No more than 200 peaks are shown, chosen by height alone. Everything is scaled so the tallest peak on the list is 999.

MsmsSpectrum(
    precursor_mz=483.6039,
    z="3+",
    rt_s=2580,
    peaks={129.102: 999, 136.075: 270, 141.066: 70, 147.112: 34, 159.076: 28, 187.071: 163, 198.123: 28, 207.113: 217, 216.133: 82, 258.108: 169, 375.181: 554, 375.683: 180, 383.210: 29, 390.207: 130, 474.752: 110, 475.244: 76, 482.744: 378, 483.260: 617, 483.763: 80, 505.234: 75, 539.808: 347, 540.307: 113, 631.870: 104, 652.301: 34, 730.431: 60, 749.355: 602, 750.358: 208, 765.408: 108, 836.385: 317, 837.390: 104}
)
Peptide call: ADALITVSHHTRK
Reliability: 90%
Competing matches: nothing close
Chemical formula: C62H105N21O19
Explained intensity: 35%
Bonds covered: 5 of 12
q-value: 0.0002
Source protein: Glycosyl transferase WbpY (wbpY, Q88LX6)
Location: 145-157
Order not fixed by the main ion series: A1-D2, I5-V7, S8-R12
Interpreted peaks: 129.10 y1-H2O, 147.11 y1, 159.08 a2, 187.07 b2, 258.11 b3, 383.21 y6++, 474.75 y8-NH3++, 539.81 y9++, 540.31 y9++ isotope, 631.87 y11++, 765.41 y6
Likely also present: KSPFDSGAR [z=2] - 216.13 b2, 390.21 y4, 505.23 y5, 652.30 y6, 749.36 y7, 836.39 y8

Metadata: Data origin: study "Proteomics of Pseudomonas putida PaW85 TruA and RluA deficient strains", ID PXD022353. The sample was prepared from Pseudomonas putida KT2440. Conditions of this sample: strain: PaW85 (KT2440 isogenic); material: whole cells; genotype: wild type; medium: M9 glucose + casamino acids; time: mid-log phase. Peptides were produced with trypsin as the protease. The instrument was LTQ Orbitrap XL.